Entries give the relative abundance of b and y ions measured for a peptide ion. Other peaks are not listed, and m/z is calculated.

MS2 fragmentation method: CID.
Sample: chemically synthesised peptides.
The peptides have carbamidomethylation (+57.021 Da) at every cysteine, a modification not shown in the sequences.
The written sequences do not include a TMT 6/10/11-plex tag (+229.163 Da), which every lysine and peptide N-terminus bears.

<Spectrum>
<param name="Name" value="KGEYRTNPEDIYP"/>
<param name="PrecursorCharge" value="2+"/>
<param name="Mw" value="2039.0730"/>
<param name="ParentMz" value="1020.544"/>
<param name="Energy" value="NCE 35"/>
<mass>824.938 963.012 881.480 767.425 773.492 654.377 1267.595 587.428 1307.747 1453.659 702.904</mass>
<ab>999 480 240 90 60 30 30 20 20 20 10</ab>
<ann>"b(10)²⁺" "b(12)²⁺" "b(11)²⁺" "b(9)²⁺" "b(3)" "b(7)²⁺" "y(10)" "b(1)" "b(7)" "y(12)" "b(8)²⁺"</ann>
</Spectrum>

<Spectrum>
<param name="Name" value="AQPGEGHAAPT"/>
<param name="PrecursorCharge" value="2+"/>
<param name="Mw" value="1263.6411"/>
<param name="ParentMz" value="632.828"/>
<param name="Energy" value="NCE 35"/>
<mass>524.772 489.254 453.735 1048.537 977.500 217.118 573.299 712.383 906.463 429.266 553.273 769.404 836.390 288.155 496.251 526.319</mass>
<ab>999 410 150 130 50 40 40 40 30 20 20 20 20 10 10 10</ab>
<ann>"b(9)²⁺" "b(8)²⁺" "b(7)²⁺" "b(9)" "b(8)" "y(2)" "b(10)²⁺" "b(5)" "b(7)" "b(2)" "y(6)" "b(6)" "y(9)" "y(3)" "y(5)" "b(3)"</ann>
</Spectrum>

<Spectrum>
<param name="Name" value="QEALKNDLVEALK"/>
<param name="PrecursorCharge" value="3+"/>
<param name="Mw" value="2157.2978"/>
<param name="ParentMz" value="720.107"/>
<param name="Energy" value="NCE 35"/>
<mass>629.364 901.592 685.906 799.961 835.480 689.440 735.440 560.397 836.524 788.508 892.022 376.276 901.045 487.271 489.360 514.829 671.393 801.006 558.308 571.850 744.464 358.229 1016.619 1130.662 1028.651</mass>
<ab>999 310 230 200 170 160 160 120 120 90 90 80 80 60 60 60 60 60 40 40 40 30 20 20 10</ab>
<ann>"b(7)²⁺" "y(6)" "b(8)²⁺" "b(10)²⁺" "b(11)²⁺" "y(4)" "b(9)²⁺" "y(3)" "y(11)²⁺" "y(5)" "b(12)²⁺" "y(1)" "y(12)²⁺" "b(2)" "y(2)" "b(5)²⁺" "b(4)" "y(10)²⁺" "b(3)" "b(6)²⁺" "y(9)²⁺" "b(1)" "y(7)" "y(8)" "b(5)"</ann>
</Spectrum>

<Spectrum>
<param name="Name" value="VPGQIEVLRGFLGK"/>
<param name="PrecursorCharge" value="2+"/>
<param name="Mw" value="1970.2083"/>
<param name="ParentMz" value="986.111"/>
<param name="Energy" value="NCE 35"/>
<mass>821.996 1642.984 329.239 750.471 1118.725 853.498 376.276 906.572 1247.767 1360.851 433.297 611.371 952.567 1221.752 546.381 559.866 724.456 798.477 1019.656 1488.910 693.450 713.424 744.959 769.966 773.469 1065.651 1425.842 1538.926 1545.931 1595.947 483.313 624.387</mass>
<ab>999 639 160 110 100 80 50 50 50 50 40 40 40 40 30 30 30 30 30 30 20 20 20 20 20 20 20 20 20 20 10 10</ab>
<ann>"y(13)²⁺" "y(13)" "b(1)" "y(5)" "y(8)" "b(6)" "y(1)" "y(6)" "y(9)" "y(10)" "y(2)" "b(4)" "b(7)" "b(9)" "y(3)" "y(8)²⁺" "b(5)" "b(13)²⁺" "y(7)" "y(11)" "y(4)" "b(11)²⁺" "y(11)²⁺" "b(12)²⁺" "y(12)²⁺" "b(8)" "b(11)" "b(12)" "y(12)" "b(13)" "b(3)" "y(9)²⁺"</ann>
</Spectrum>

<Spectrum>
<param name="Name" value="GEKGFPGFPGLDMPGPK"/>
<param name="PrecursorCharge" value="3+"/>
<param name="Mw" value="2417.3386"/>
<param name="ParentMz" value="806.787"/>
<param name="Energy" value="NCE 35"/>
<mass>716.903 830.959 627.403 639.866 896.479 758.443 1131.656 773.492 376.276 570.818 489.295 566.332 721.389 794.923 873.470 1140.628 473.328 977.582 1278.725 530.350 688.392 1022.042 644.352 672.863 823.434 945.005 973.516 1002.063 415.760 522.292 986.554 1043.576 1066.584 314.205 387.250 416.234 537.821 1074.635 1441.771</mass>
<ab>999 539 370 290 290 170 170 160 110 110 90 90 90 90 90 90 70 70 70 50 40 40 30 30 30 30 30 30 20 20 20 20 20 10 10 10 10 10 10</ab>
<ann>"b(10)²⁺" "b(12)²⁺" "y(4)" "b(8)²⁺" "b(13)²⁺" "y(5)" "b(7)" "b(3)" "y(1)" "y(9)²⁺" "b(5)²⁺" "b(7)²⁺" "y(12)²⁺" "y(13)²⁺" "y(6)" "y(9)" "y(2)" "b(5)" "b(8)" "y(3)" "b(9)²⁺" "b(16)²⁺" "y(10)²⁺" "y(11)²⁺" "y(14)²⁺" "b(14)²⁺" "b(15)²⁺" "y(15)²⁺" "b(4)²⁺" "y(8)²⁺" "y(7)" "y(8)" "y(16)²⁺" "y(4)²⁺" "b(3)²⁺" "b(2)" "b(6)²⁺" "b(6)" "y(12)"</ann>
</Spectrum>

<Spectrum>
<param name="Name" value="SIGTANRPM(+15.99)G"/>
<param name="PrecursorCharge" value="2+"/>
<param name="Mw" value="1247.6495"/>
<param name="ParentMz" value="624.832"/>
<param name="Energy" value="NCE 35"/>
<mass>465.272 819.378 317.202 430.286 932.462 320.127 773.435 588.355 659.393 929.537 587.316 487.308 1026.589 762.356 661.309 590.271 466.735 476.229 513.798 223.075</mass>
<ab>999 360 260 230 220 200 190 170 160 140 110 100 80 70 60 40 30 30 20 10</ab>
<ann>"b(7)²⁺" "y(8)" "b(1)" "b(2)" "y(9)" "y(3)" "b(6)" "b(4)" "b(5)" "b(7)" "b(9)²⁺" "b(3)" "b(8)" "y(7)" "y(6)" "y(5)" "y(9)²⁺" "y(4)" "b(8)²⁺" "y(2)"</ann>
</Spectrum>

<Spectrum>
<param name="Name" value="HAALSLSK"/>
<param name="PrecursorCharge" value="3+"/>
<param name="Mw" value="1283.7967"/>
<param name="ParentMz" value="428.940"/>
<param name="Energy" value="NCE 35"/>
<mass>463.308 355.213 376.276 455.271 411.755 311.697 576.392 622.387 509.303 388.758 663.424 709.419 288.700 255.155 332.216 367.229 424.276 438.266</mass>
<ab>999 430 340 300 260 210 120 120 110 80 80 70 60 50 40 20 20 20</ab>
<ann>"y(2)" "b(5)²⁺" "y(1)" "b(7)²⁺" "b(6)²⁺" "b(4)²⁺" "y(3)" "b(4)" "b(3)" "y(5)²⁺" "y(4)" "b(5)" "y(3)²⁺" "b(3)²⁺" "y(4)²⁺" "b(1)" "y(6)²⁺" "b(2)"</ann>
</Spectrum>

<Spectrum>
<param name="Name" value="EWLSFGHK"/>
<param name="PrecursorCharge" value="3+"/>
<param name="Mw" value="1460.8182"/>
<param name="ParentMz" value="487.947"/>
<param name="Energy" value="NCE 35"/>
<mass>376.276 257.171 570.356 745.408 949.498 285.682 513.335 359.213 543.782 658.376 552.314 402.732 545.292 459.274 892.477 717.424 804.457</mass>
<ab>999 679 500 430 400 380 380 350 280 280 260 220 170 160 140 110 50</ab>
<ann>"y(1)" "y(2)²⁺" "y(3)" "b(4)" "b(6)" "y(3)²⁺" "y(2)" "b(1)" "b(7)²⁺" "b(3)" "y(7)²⁺" "y(5)²⁺" "b(2)" "y(6)²⁺" "b(5)" "y(4)" "y(5)"</ann>
</Spectrum>

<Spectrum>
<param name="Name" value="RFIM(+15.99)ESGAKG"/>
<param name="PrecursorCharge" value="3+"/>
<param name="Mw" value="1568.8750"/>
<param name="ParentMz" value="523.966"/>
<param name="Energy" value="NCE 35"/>
<mass>461.755 561.356 648.388 433.297 504.334</mass>
<ab>999 999 999 500 500</ab>
<ann>"b(5)²⁺" "y(4)" "y(5)" "y(2)" "y(3)"</ann>
</Spectrum>

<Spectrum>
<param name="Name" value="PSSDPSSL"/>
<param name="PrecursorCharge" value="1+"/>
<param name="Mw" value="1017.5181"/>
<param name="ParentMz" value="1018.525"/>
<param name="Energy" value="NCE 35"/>
<mass>616.314 887.431 501.287 800.399 414.255 518.246</mass>
<ab>999 50 40 30 20 10</ab>
<ann>"b(4)" "b(7)" "b(3)" "b(6)" "b(2)" "y(5)"</ann>
</Spectrum>

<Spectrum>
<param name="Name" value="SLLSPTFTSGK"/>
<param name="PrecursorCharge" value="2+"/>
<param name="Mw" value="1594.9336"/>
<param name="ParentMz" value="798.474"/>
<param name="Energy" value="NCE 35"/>
<mass>966.546 630.402 1053.578 543.370 430.286 768.445 1166.662 621.377 317.202 376.276 975.571 433.297 520.329 828.503 869.493 1279.746 640.377 1076.619 727.455 483.777 583.835 1163.651 1220.672 384.726</mass>
<ab>999 679 679 629 320 290 270 250 210 180 160 130 110 100 100 100 70 70 40 30 30 30 20 10</ab>
<ann>"y(7)" "b(4)" "y(8)" "b(3)" "b(2)" "y(5)" "y(9)" "y(4)" "b(1)" "y(1)" "b(7)" "y(2)" "y(3)" "b(6)" "y(6)" "y(10)" "y(10)²⁺" "b(8)" "b(5)" "y(7)²⁺" "y(9)²⁺" "b(9)" "b(10)" "y(5)²⁺"</ann>
</Spectrum>

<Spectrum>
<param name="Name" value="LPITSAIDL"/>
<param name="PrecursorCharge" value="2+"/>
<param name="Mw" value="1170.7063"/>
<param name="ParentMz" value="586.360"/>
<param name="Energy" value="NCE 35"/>
<mass>812.508 925.592 247.129 553.391 1040.619 654.439 343.254 360.213 619.330 741.471 829.467 518.282 431.250</mass>
<ab>999 999 381 381 333 190 143 143 143 143 143 95 48</ab>
<ann>"b(6)" "b(7)" "y(2)" "b(3)" "b(8)" "b(4)" "b(1)" "y(3)" "y(6)" "b(5)" "y(8)" "y(5)" "y(4)"</ann>
</Spectrum>

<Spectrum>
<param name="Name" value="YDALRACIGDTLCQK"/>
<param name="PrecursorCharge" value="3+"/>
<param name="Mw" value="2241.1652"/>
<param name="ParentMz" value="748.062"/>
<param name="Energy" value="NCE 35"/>
<mass>682.845 878.497 867.963 664.365 508.260 733.369 376.276 1050.545 692.382 925.477 504.334 777.449 933.956 424.745 869.926 540.279 579.298 697.852 393.234 582.318 625.332 775.903 789.911 832.445 993.524 1163.629 1364.683 596.821 848.483 919.520 1394.697 332.686 460.264 662.334 1192.635 1323.660</mass>
<ab>999 480 310 210 180 170 140 90 80 80 70 70 60 50 50 40 40 40 30 30 30 30 30 30 30 30 30 20 20 20 20 10 10 10 10 10</ab>
<ann>"b(10)²⁺" "y(5)" "y(13)²⁺" "y(3)" "b(2)" "b(11)²⁺" "y(1)" "y(7)" "b(4)" "y(14)²⁺" "y(2)" "y(4)" "b(14)²⁺" "b(5)²⁺" "b(13)²⁺" "b(7)²⁺" "b(3)" "y(10)²⁺" "b(1)" "y(8)²⁺" "b(9)²⁺" "y(11)²⁺" "b(12)²⁺" "y(12)²⁺" "y(6)" "y(8)" "b(10)" "b(8)²⁺" "b(5)" "b(6)" "y(10)" "y(3)²⁺" "b(6)²⁺" "y(9)²⁺" "b(8)" "y(9)"</ann>
</Spectrum>